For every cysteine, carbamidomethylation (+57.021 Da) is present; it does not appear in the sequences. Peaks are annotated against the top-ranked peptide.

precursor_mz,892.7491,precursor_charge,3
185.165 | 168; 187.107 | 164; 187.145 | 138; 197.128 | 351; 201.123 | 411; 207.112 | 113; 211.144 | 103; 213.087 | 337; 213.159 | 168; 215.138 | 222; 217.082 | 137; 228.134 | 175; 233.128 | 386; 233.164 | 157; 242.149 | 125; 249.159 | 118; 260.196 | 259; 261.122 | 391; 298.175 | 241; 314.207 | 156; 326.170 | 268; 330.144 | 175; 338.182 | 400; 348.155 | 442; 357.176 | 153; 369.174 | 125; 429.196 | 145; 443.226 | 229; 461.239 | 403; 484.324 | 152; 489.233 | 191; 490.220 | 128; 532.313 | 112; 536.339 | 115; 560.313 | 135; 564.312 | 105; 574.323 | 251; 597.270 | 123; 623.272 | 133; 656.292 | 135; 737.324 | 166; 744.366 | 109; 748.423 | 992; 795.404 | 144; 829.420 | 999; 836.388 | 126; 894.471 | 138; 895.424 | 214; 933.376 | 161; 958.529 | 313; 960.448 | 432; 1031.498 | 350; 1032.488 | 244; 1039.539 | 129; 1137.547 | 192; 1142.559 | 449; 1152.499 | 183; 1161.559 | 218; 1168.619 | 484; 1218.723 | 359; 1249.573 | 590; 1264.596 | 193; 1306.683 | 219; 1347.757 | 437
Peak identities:
623.27 → y5
737.32 → y6 +N
836.39 → y7 +V
1137.55 → y21++
187.11 → b2 +SV
490.22 → b5 +TDS
933.38 → b9
960.45 → y9-CH4SO
Rank 1: SVTDSDVDNFAIVFAAMGVNM[Oxidation]ETAR, 0.90
Mods: oxidation on M21
Error: +1.8 ppm
Explained intensity: 9%
Bonds covered: 7 of 24
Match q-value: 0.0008
Observed mass: 2675.225 Da
Stretches of unproven order: S1-V2, T3-D4, D6-N9, F10-G18, M21-R25

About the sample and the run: Species sampled: Schistosoma mansoni. Experimental condition: material: male head; time: adult, 45 days after mouse infection; sex: male. For digestion, trypsin was used.